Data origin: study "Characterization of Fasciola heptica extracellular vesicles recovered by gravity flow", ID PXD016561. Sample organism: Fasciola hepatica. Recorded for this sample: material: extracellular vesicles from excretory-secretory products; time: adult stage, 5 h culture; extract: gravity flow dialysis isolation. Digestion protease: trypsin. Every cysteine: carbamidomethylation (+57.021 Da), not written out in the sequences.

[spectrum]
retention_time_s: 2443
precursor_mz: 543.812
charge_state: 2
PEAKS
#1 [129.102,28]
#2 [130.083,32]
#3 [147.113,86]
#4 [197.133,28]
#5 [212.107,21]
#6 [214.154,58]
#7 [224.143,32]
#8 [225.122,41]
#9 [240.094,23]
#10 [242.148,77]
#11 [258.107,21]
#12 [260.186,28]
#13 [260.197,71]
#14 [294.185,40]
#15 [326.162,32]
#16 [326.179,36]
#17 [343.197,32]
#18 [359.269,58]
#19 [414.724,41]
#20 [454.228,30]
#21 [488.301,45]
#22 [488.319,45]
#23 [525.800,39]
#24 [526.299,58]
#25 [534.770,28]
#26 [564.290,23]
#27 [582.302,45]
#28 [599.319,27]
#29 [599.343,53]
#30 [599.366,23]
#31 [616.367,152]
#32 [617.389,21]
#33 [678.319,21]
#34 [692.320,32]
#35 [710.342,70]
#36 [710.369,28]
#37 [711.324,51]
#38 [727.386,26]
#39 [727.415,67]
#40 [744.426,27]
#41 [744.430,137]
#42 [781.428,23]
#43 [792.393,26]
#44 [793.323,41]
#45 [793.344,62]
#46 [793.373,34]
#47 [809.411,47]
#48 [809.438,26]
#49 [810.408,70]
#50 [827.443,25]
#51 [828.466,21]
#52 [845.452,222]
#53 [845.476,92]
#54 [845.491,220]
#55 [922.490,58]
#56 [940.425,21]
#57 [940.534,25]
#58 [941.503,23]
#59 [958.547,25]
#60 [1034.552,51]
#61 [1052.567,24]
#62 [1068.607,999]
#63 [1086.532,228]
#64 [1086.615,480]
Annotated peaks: {"147.11": "y1", "260.20": "y2", "359.27": "y3", "488.30": "y4", "616.37": "y5", "744.43": "y6", "845.48": "y7", "958.55": "y8", "242.15": "b2", "343.20": "b3", "599.32": "b5", "129.10": "y1-18", "599.34": "y5-17", "727.39": "y6-17", "414.72": "y7-17^2+", "940.53": "y8-18", "224.14": "b2-18", "225.12": "b2-17", "454.23": "b4-17", "710.34": "b6-18", "711.32": "b6-17", "809.41": "b7-18", "810.41": "b7-17", "922.49": "b8-18", "214.15": "a2", "1086.62": "parent"}
Match: QLTQQEVLK
Confidence: high, 99%
Could also be: none
Modified residues: none
Monoisotopic mass: 1085.6081 Da
From protein: Acid sphingomyelinase phosphodiesterase 3a (D915_005499, A0A4E0RSZ7)
Taxon: Fasciola hepatica
Residues the ladder does not order: none